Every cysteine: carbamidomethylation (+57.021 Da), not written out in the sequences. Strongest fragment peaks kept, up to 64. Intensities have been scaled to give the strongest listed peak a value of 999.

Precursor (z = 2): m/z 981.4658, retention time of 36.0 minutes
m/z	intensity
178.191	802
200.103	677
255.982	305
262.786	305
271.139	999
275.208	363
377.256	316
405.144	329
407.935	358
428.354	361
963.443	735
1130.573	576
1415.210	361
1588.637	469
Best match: AQAVLEEDHYGMEDVKK (90%)
Mods: none
Molecular formula: C84H132N22O30S
Theoretical neutral mass: 1960.9200 Da
Share of listed intensity explained: 36%
Bond coverage: 4 of 16
Taxon: Homo sapiens
Precursor neutral mass: 1960.917 Da
Identified fragments:
178.191	802	?
200.103	677	b2
255.982	305	?
262.786	305	?
271.139	999	b3
275.208	363	y2
377.256	316	?
405.144	329	?
407.935	358	?
428.354	361	?
963.443	735	?
1130.573	576	?
1415.210	361	?
1588.637	469	b14

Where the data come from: Taxonomy: Homo sapiens. The protease here was trypsin. Instrument used: Orbitrap Fusion Lumos.